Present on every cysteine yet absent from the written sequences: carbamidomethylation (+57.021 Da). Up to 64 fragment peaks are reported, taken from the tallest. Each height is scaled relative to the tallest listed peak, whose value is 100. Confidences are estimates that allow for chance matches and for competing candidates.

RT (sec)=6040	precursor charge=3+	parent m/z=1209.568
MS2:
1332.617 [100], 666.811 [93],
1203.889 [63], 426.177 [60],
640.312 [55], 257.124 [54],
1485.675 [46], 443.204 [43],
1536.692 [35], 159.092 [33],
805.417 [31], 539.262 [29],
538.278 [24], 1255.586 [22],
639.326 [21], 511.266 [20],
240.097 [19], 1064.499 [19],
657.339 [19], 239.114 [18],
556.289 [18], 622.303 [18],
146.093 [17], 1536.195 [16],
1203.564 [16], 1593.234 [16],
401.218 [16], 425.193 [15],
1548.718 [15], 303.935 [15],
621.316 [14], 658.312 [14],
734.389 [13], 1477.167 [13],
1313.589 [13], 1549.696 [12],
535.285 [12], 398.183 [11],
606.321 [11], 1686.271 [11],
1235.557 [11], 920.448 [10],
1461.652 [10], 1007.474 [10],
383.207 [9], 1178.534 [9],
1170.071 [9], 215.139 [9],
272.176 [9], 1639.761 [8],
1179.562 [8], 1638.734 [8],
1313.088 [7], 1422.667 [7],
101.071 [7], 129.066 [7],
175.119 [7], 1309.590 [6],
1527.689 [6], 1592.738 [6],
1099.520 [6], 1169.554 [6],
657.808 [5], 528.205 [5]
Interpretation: QQWITPFTN[+0.9840]GDKIGCFALSEPGNGSDAGAASTTAR [very likely, 95%]
Modifications: deamidation on N9
Share of listed intensity explained: 84%
Bond coverage: 19 of 34
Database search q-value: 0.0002
Protein match: Short-chain specific acyl-CoA dehydrogenase, mitochondrial (Acads, Q07417)
Position in protein: 137-171
Organism: Mus musculus
Neutral mass: 3625.682 Da
Peak identities: y1 175.119, y5 535.285, y6 606.321, y8 734.389, y9 805.417, y10 920.448, y11 1007.474, y12 1064.499, y13 1178.534, y14 1235.557, y15 1332.617, y15(2+) 666.811, y16 1461.652, y24(2+) 1169.554, y26(2+) 1255.586, y27(2+) 1313.088, y30(2+) 1485.675, y31(2+) 1536.195, y32(2+) 1592.738, b2 257.124, b3 443.204, b4 556.289, b5 657.339, y15-H2O(2+) 657.808, y30-NH3(2+) 1477.167, y31-NH3(2+) 1527.689, b2-H2O 239.114, b2-NH3 240.097, b3-H2O 425.193, b3-NH3 426.177, b4-H2O 538.278, b4-NH3 539.262, b5-H2O 639.326, b5-NH3 640.312, b9-H2O 1099.520, a1 101.071, prec-H2O(3+) 1203.564, prec-NH3(3+) 1203.889, internal AG 129.066, internal IT 215.139, internal WIT-H2O 383.207, internal WIT 401.218, internal PGNGSD 528.205, imm. W 159.092, y27(2+) isotope 1313.589, y31(2+) isotope 1536.692, y32(2+) isotope 1593.234

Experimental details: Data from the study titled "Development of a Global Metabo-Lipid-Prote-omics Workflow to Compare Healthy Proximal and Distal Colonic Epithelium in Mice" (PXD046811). Species of origin: Mus musculus. Sample details: genotype: wild type; health: healthy. Proteins were cut into peptides with trypsin. Spectra were recorded on Q Exactive HF-X using HCD fragmentation.